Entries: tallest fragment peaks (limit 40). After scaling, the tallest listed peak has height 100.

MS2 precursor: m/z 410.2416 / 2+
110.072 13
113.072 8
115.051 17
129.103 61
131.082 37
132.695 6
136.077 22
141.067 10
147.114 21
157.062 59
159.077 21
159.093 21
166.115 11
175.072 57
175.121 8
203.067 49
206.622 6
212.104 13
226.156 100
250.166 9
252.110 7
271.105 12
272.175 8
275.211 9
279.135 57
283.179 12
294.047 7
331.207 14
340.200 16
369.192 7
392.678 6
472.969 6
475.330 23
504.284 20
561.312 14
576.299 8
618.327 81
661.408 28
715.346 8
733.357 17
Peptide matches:
1. GTWTVKK: fairly confident, 90%
Mods: none; Chemical formula: C38H62N10O10; Calculated monoisotopic mass: 818.4650 Da; Mass error: +4.4 ppm; Matched intensity: 27%; Cleavages seen: 4 of 6; Order not shown by the fragments: G1-T2, T4-V5
Peak annotations:
110.072 13 none
113.072 8 none
115.051 17 none
129.103 61 y1-H2O
131.082 37 a2
132.695 6 none
136.077 22 none
141.067 10 b2-H2O
147.114 21 y1
157.062 59 none
159.077 21 b2
159.093 21 imm W
166.115 11 none
175.072 57 none
175.121 8 none
203.067 49 none
206.622 6 none
212.104 13 none
226.156 100 none
250.166 9 none
252.110 7 none
271.105 12 none
272.175 8 none
275.211 9 y2
279.135 57 none
283.179 12 none
294.047 7 none
331.207 14 y5 2+
340.200 16 none
369.192 7 none
392.678 6 none
472.969 6 none
475.330 23 y4
504.284 20 none
561.312 14 none
576.299 8 none
618.327 81 none
661.408 28 y5
715.346 8 none
733.357 17 none

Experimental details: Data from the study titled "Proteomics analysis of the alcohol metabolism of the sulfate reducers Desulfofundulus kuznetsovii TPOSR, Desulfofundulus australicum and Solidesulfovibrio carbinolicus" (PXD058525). Recorded for this sample: material: cells; genotype: wild type; treatment: electron donor: methanol; dose: 20 mM; medium: sulfate basal medium with cobalt and vitamin B12; time: mid-exponential phase. Protease used: trypsin. These are HCD spectra acquired on Orbitrap Exploris 480.